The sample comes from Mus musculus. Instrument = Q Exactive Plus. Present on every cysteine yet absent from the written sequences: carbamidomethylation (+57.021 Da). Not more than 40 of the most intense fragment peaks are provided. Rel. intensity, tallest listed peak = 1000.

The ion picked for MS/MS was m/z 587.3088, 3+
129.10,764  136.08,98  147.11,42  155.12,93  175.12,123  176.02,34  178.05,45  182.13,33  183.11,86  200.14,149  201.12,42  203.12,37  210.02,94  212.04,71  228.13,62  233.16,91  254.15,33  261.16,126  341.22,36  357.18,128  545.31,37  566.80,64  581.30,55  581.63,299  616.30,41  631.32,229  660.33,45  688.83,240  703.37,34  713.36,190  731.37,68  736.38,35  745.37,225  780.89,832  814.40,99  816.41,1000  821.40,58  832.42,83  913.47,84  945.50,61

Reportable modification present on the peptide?
No.

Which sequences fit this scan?
KAALDECLRDGVIGSR
Probability correct: 0.99

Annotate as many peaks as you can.
175.12 y1, 182.13 b2-H2O, 183.11 b2-NH3, 200.14 b2, 254.15 b3-NH3, 566.80 y10++, 581.30 precursor-H2O+++, 581.63 precursor-NH3+++, 631.32 y11++, 688.83 y12++, 703.37 y7, 745.37 y13++, 780.89 y14++, 816.41 y15++